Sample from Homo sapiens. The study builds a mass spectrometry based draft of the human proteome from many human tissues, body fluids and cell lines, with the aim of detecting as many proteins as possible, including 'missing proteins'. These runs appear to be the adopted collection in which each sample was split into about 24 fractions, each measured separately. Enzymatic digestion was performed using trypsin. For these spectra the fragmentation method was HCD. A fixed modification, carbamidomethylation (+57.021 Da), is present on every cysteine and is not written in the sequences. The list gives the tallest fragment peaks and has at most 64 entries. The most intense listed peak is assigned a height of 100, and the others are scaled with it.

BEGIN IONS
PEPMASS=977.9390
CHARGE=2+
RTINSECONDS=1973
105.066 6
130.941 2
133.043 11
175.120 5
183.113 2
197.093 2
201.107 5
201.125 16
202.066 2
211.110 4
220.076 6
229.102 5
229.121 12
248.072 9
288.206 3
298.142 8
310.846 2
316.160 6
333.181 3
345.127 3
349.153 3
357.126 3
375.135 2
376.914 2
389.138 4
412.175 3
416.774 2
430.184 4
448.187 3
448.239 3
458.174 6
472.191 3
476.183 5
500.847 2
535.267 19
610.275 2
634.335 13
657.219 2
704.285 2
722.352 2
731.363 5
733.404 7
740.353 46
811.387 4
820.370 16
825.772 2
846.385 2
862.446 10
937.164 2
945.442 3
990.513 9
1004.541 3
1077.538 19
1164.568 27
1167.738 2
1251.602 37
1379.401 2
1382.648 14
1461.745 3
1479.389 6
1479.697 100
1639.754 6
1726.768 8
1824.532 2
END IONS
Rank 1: EVSCPMSSSQEVVSCLR
Probability correct: 0.99
PTMs: only the fixed ones
Chemical formula: C77H131N23O30S3
Error: +2.1 ppm
Matched intensity: 83%
Protein's organism: Homo sapiens
Order not fixed by the main ion series: E1-V2
Interpreted peaks: immonium C(cam) 133.043, y1+ 175.120, int. PM-CO 201.107, a2+ 201.125, b2-H2O+ 211.110, int. SC-CO 220.076, int. PM 229.102, b2+ 229.121, int. SC 248.072, y2+ 288.206, b3-H2O+ 298.142, int. SCP 345.127, a4+ 448.187, y3+ 448.239, b4-H2O+ 458.174, b4+ 476.183, y4+ 535.267, y5+ 634.335, b6+ 704.285, y6+ 733.404, y13++ 740.353, y14++ 820.370, y7+ 862.446, y8+ 990.513, y9+ 1077.538, y10+ 1164.568, y11+ 1251.602, y12+ 1382.648, y13+ 1479.697, y14+ 1639.754, y15+ 1726.768